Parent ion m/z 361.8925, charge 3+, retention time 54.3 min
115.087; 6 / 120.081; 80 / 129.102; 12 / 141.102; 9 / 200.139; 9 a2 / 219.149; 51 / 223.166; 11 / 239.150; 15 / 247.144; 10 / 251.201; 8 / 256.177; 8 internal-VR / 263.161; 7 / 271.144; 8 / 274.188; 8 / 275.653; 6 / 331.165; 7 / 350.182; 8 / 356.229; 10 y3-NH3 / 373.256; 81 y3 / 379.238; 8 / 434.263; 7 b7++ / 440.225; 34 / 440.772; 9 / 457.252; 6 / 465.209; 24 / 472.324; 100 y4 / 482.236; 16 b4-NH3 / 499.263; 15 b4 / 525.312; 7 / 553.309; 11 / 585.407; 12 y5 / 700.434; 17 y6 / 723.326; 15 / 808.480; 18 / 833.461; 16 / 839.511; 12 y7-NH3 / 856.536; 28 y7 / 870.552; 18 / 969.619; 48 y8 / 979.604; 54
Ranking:
  NLRDIVRVV - 99%
Modifications: none; Formula: C47H86N16O13; Share of listed intensity explained: 44%; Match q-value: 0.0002; Protein's organism: Homo sapiens; Observed mass: 1082.656 Da

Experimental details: Derived from Homo sapiens. Sample conditions: material: lung tumor tissue; clinical group: non-small cell lung carcinoma; extract: MHC class I immunoprecipitation (W6/32), eluted peptides. The peptides were measured without protease digestion. The spectra were recorded on orbitrap.